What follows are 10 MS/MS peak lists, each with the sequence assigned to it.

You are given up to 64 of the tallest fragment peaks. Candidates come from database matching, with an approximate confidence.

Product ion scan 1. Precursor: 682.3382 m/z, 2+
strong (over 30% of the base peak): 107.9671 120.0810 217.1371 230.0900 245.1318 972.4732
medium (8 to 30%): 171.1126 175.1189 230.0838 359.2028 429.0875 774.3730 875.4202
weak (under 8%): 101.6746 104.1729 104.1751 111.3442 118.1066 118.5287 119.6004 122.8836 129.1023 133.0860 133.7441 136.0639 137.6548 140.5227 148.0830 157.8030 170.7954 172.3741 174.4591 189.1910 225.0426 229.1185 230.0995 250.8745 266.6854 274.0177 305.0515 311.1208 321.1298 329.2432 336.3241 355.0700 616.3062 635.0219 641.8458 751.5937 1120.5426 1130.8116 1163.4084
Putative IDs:
1) MLFPTSAQESPR, 0.99
PTMs: none; Bond coverage: 7 of 11; Organism: Mus musculus; Measured neutral mass: 1362.662 Da
Fragment matches: 120.0810 imm F | 175.1189 y1 | 217.1371 a2 | 245.1318 b2 | 359.2028 y3 | 616.3062 y5 | 774.3730 y7 | 875.4202 y8 | 972.4732 y9

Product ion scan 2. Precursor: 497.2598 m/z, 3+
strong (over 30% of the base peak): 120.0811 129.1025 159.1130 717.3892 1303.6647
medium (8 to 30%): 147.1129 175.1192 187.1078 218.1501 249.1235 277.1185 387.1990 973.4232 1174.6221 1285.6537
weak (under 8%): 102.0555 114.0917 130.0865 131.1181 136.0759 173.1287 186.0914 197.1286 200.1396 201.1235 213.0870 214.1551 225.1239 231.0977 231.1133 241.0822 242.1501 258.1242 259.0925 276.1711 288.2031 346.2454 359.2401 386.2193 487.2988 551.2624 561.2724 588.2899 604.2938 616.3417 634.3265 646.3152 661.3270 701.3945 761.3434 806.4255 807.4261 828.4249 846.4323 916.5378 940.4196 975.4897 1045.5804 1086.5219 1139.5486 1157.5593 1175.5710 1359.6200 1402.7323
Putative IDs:
1) SVEEEERVWKAK, 0.99
PTMs: none; Bond coverage: 8 of 11; Organism: Mus musculus; Measured neutral mass: 1488.758 Da
Fragment matches: 102.0555 imm E | 129.1025 y1-H2O | 130.0865 y1-NH3 | 147.1129 y1 | 159.1130 a2 | 187.1078 b2 | 200.1396 y2-H2O | 201.1235 y2-NH3 | 218.1501 y2 | 231.0977 internal EE-CO | 241.0822 internal EE-H2O | 259.0925 internal EE | 346.2454 y3 | 386.2193 internal WKA | 916.5378 y7 | 1045.5804 y8 | 1174.6221 y9 | 1285.6537 y10-H2O | 1303.6647 y10 | 1402.7323 y11

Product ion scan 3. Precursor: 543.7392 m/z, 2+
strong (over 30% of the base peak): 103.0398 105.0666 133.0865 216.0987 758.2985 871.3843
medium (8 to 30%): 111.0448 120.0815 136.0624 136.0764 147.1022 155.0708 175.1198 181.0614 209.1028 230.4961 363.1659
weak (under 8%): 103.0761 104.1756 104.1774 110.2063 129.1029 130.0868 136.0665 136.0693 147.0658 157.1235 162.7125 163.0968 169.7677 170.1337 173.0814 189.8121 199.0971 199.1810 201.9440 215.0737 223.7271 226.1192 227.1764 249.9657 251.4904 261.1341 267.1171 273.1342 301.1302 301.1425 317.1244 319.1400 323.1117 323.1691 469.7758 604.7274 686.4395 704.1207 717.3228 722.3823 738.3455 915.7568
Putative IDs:
1) QSLYC[Carbamidomethyl]MER, 0.90
PTMs: carbamidomethylation on C5; Bond coverage: 3 of 7; Organism: Mus musculus; Measured neutral mass: 1085.464 Da
Fragment matches: 136.0764 imm Y | 175.1198 y1 | 216.0987 b2 | 758.2985 y5 | 871.3843 y6

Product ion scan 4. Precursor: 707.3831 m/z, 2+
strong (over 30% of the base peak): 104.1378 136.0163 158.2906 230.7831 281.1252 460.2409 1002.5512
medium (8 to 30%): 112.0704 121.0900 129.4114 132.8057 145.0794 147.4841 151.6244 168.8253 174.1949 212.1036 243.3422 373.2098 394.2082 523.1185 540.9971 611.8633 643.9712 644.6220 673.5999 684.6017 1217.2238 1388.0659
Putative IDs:
1) NPSISQTLLSPEK, 0.90
PTMs: none; Bond coverage: 4 of 12; Organism: Mus musculus; Measured neutral mass: 1412.752 Da
Fragment matches: 212.1036 b2 | 281.1252 b3-H2O | 373.2098 y3 | 394.2082 b4-H2O | 460.2409 y4 | 1002.5512 y9

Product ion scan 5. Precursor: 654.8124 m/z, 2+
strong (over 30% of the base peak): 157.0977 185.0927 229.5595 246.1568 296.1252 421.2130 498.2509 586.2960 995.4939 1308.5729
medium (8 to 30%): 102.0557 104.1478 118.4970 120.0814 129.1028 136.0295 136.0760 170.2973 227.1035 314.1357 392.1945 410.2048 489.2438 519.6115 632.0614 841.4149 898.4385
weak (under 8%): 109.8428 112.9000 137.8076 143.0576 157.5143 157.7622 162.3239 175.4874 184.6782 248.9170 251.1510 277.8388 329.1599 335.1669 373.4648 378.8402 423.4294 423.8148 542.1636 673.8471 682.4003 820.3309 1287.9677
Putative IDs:
1) SPEPGPSAPGADAR, 0.99
PTMs: none; Bond coverage: 7 of 13; Organism: Mus musculus; Measured neutral mass: 1307.610 Da
Fragment matches: 102.0557 imm E | 157.0977 a2 | 185.0927 b2 | 227.1035 internal PE | 246.1568 y2 | 296.1252 b3-H2O | 314.1357 b3 | 410.2048 internal PGPSA | 421.2130 y9^2+ | 489.2438 y5 | 498.2509 y11^2+ | 586.2960 y6 | 841.4149 y9 | 898.4385 y10 | 995.4939 y11

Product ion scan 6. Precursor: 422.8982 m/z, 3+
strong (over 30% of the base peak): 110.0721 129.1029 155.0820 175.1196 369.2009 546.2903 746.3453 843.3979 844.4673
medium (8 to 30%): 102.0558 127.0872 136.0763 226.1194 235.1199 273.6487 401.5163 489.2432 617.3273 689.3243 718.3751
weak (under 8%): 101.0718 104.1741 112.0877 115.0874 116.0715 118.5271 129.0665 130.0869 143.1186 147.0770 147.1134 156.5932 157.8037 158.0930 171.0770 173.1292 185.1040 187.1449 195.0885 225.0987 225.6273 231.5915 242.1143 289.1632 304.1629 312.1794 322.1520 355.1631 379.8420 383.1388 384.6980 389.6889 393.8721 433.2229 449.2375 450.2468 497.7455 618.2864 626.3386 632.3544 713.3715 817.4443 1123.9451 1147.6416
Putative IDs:
1) KSPHVTAPGSASK, 0.99
PTMs: none; Bond coverage: 6 of 12; Organism: Mus musculus; Measured neutral mass: 1265.673 Da
Fragment matches: 110.0721 imm H | 129.1029 y1-H2O | 130.0869 y1-NH3 | 147.1134 y1 | 225.6273 b4^2+ | 226.1194 internal APG | 242.1143 internal PGS | 273.6487 y6^2+ | 322.1520 internal SPH | 433.2229 b4-NH3 | 449.2375 y5 | 450.2468 b4 | 546.2903 y6 | 617.3273 y7 | 632.3544 b6-H2O | 718.3751 y8 | 817.4443 y9

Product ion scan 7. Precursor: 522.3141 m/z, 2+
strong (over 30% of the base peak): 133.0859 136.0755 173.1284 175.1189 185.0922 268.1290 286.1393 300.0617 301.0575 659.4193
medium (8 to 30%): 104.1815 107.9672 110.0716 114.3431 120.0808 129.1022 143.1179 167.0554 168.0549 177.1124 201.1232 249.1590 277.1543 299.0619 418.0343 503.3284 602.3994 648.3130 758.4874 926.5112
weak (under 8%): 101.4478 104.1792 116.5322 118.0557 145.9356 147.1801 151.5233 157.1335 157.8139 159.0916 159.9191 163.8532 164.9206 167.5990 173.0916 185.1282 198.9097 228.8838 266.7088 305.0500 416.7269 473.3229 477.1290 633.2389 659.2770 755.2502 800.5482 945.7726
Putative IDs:
1) [Acetyl]-AATVGVSLKR, 0.99
PTMs: acetylation on the N-terminus; Bond coverage: 6 of 9; Organism: Mus musculus; Measured neutral mass: 1042.614 Da
Fragment matches: 175.1189 y1 | 185.0922 b2 | 268.1290 b3-H2O | 286.1393 b3 | 503.3284 y4 | 602.3994 y5 | 659.4193 y6 | 758.4874 y7

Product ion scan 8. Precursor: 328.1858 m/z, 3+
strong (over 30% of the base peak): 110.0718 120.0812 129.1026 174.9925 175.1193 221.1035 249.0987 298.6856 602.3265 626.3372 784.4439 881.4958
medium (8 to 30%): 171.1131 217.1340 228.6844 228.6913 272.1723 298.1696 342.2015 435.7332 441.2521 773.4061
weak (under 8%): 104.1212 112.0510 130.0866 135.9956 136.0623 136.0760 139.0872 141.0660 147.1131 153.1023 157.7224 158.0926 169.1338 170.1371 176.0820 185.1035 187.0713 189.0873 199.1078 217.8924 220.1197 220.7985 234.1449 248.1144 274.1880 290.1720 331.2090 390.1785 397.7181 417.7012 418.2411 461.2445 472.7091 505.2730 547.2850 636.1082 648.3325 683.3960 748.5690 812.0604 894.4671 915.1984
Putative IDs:
1) TPTSPARPR, 0.98
PTMs: none; Bond coverage: 6 of 8; Organism: Mus musculus; Measured neutral mass: 981.536 Da
Fragment matches: 158.0926 y1-NH3 | 171.1131 a2 | 175.1193 y1 | 199.1078 b2 | 272.1723 y2 | 290.1720 y5-NH3^2+ | 298.6856 y5^2+ | 342.2015 y6^2+ | 441.2521 y8^2+ | 683.3960 y6 | 784.4439 y7 | 881.4958 y8

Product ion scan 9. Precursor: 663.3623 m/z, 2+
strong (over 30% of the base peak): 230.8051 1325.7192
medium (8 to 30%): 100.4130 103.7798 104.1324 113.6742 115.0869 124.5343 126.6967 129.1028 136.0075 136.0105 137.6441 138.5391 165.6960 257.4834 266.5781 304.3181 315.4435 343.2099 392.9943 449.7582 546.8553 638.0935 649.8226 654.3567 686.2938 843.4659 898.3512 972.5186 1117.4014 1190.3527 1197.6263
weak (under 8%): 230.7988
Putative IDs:
1) KPQESSNLVPAR, 0.90
PTMs: none; Bond coverage: 4 of 11; Organism: Mus musculus; Measured neutral mass: 1324.710 Da
Fragment matches: 343.2099 y3 | 654.3567 prec-H2O^2+ | 843.4659 y8 | 972.5186 y9 | 1197.6263 y11 | 1325.7192 prec

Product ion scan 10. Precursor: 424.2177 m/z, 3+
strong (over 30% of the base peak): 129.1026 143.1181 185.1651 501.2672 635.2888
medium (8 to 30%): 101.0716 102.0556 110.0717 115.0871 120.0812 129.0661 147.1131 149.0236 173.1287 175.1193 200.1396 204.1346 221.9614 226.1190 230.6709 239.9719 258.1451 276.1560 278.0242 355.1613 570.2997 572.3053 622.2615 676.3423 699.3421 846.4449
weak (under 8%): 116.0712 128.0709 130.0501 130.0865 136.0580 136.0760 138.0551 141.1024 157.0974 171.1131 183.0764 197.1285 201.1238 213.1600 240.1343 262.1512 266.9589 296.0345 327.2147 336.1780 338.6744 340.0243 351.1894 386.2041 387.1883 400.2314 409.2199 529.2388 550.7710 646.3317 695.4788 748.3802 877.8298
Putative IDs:
1) GLRNEEAPQEK, 0.99
PTMs: none; Bond coverage: 7 of 10; Organism: Mus musculus; Measured neutral mass: 1269.631 Da
Fragment matches: 101.0716 imm Q | 102.0556 imm E | 129.1026 y1-H2O | 130.0865 y1-NH3 | 143.1181 a2 | 147.1131 y1 | 171.1131 b2 | 258.1451 y2-H2O | 276.1560 y2 | 327.2147 b3 | 355.1613 internal PQE | 386.2041 y3-H2O | 387.1883 y3-NH3 | 501.2672 y4 | 529.2388 internal RNEE | 550.7710 y9^2+ | 570.2997 b5 | 572.3053 y5 | 699.3421 b6

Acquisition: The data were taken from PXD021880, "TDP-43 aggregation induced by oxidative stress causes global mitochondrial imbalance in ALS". Source organism: Mus musculus. The sample was digested using trypsin. These spectra were measured on Q Exactive HF. Multiply charged fragments may be listed at their singly charged m/z, since the data were charge-deconvoluted.